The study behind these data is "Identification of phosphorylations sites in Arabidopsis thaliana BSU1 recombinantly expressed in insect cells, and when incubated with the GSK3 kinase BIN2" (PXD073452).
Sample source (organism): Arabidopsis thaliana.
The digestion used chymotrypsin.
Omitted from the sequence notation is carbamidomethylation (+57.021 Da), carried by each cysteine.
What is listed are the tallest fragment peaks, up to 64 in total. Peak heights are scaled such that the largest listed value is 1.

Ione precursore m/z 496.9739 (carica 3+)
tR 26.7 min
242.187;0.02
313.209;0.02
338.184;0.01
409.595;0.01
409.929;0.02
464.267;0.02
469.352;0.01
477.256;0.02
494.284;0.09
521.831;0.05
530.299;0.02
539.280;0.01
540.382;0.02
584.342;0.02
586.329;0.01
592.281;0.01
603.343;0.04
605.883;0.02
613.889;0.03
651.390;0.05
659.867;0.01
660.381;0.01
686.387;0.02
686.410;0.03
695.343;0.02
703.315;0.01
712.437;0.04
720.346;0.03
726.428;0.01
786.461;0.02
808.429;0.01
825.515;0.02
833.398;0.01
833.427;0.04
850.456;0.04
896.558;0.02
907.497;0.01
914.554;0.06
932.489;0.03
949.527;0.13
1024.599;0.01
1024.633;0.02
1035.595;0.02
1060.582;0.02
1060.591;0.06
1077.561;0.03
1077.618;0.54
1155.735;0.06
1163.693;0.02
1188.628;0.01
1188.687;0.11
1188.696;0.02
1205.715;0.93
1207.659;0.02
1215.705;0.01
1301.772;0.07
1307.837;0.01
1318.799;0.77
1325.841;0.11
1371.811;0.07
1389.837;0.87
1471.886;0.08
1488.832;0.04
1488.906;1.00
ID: VAIKKVLQDRRY - high, 99%
Modifications: none; Chemical formula: C67H117N21O17; Monoisotopic mass: 1487.8936 Da; Precursor error: +4.2 ppm; Precursor neutral mass: 1487.900 Da; Stretches of unproven order: L7-D9
Explained peaks:
338.184	y2 +RY
494.284	y3 +R
850.456	y6 +LQD
949.527	y7 +V
1077.618	y8 +K
1205.715	y9 +K
1318.799	y10 +I
1389.837	y11 +A
540.382	b5
1307.837	b11
477.256	y3-NH3
592.281	y4-NH3
720.346	y5-NH3
833.427	y6-NH3
932.489	y7-NH3
1060.591	y8-NH3
1188.687	y9-NH3
1301.772	y10-NH3
651.390	y10-NH3^2
1371.811	y11-H2O
686.410	y11-H2O^2
1488.906	p
242.187	internal-IK
313.209	internal-RR
469.352	internal-IKKV